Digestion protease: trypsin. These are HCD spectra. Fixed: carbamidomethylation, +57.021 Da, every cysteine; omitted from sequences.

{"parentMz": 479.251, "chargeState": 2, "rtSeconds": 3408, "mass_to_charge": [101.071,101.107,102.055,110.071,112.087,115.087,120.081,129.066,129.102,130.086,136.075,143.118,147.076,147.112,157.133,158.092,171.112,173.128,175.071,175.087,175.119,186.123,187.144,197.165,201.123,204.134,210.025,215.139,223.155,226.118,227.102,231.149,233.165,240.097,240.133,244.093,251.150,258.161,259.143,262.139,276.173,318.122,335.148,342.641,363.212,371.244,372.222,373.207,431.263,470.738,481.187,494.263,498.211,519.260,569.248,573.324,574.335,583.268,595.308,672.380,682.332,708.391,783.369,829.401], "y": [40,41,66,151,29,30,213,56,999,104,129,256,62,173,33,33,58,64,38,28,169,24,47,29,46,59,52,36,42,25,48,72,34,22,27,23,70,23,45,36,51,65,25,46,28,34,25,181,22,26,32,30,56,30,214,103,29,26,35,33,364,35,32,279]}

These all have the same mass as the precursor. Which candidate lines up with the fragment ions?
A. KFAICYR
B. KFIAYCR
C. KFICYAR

Pick B, KFIAYCR. Per candidate, the matched b and y ions number 5 for A, 7 for B and 5 for C.

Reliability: 99%
Fragment assignments: 101.11 is a1; 112.09 is imm(R-17); 120.08 is imm(F); 136.08 is imm(Y); 158.09 is y1-17; 175.12 is y1; 258.16 is b2-18; 259.14 is b2-17; 276.17 is b2; 318.12 is y2-17; 335.15 is y2; 371.24 is b3-18; 470.74 is parent-17^2; 481.19 is y3-17; 498.21 is y3; 569.25 is y4; 682.33 is y5; 829.40 is y6